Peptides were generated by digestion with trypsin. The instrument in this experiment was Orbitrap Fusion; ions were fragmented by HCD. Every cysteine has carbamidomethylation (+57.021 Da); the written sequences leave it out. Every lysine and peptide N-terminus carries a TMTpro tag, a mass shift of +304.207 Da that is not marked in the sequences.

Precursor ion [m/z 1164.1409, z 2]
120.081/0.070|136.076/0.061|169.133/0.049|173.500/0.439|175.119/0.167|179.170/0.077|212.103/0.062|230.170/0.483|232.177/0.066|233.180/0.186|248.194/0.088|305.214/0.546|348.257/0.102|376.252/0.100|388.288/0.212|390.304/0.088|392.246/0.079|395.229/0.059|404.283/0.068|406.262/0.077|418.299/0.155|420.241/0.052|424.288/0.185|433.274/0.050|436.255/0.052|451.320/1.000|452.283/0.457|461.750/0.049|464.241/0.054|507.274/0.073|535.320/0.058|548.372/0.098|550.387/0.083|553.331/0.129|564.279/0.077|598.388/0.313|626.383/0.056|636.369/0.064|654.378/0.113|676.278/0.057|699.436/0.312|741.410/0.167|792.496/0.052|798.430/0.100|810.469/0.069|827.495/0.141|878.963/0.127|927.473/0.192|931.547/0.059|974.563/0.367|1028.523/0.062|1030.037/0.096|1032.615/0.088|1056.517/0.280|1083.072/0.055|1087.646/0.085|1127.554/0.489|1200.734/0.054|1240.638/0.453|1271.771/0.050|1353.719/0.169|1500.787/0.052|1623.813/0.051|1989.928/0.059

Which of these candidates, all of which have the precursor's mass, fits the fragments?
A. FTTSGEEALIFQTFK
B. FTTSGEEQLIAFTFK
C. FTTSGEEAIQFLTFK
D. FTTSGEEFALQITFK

A, that is, FTTSGEEALIFQTFK. The counts of b and y ions that match are 19 for A, 11 for B, 15 for C and 11 for D.

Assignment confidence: 0.99
Peak labels:
120.081: F immonium
305.214: cleaved tag
424.288: a1
451.320: y1
452.283: b1
535.320: b2-18
553.331: b2
598.388: y2
626.383: a3
636.369: b3-18
654.378: b3
699.436: y3
741.410: b4
798.430: b5
810.469: y4-17
827.495: y4
927.473: b6
974.563: y5
1028.523: a7
1056.517: b7
1087.646: y6
1127.554: b8
1200.734: y7
1240.638: b9
1271.771: y8
1353.719: b10
1500.787: b11